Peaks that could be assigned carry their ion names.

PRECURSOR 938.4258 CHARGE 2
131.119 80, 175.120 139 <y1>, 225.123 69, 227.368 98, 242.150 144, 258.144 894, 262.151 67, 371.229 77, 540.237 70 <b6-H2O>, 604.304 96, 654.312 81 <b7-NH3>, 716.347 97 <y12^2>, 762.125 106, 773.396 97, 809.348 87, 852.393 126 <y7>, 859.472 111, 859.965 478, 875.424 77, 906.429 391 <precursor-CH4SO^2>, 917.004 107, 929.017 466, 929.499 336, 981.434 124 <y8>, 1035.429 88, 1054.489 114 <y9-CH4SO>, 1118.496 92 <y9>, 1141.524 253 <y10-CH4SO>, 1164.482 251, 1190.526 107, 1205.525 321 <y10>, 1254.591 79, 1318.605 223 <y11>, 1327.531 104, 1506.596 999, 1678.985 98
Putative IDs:
1. GANSDLLSHETATEM(+15.99)QR: 90%
Modified residues: oxidation on M15
Molecular formula: C74H122N24O31S
Precursor error: -3.1 ppm
Explained intensity: 28%
Bonds covered: 7 of 16
Protein: Hydrolase or acyltransferase (Pden_1652, A1B2K5)
Residues: 223-239
Observed mass: 1874.837 Da
Residues the ladder does not order: G1-D5, T11-Q16

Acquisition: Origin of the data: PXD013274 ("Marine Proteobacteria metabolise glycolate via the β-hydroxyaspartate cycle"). The sample comes from Paracoccus denitrificans PD1222. Conditions of this sample: strain: PD1222; material: cells; time: mid-exponential phase; extract: SDS lysate, tryptic peptides (SP3). Proteins were cut into peptides with trypsin. Instrument = Q Exactive.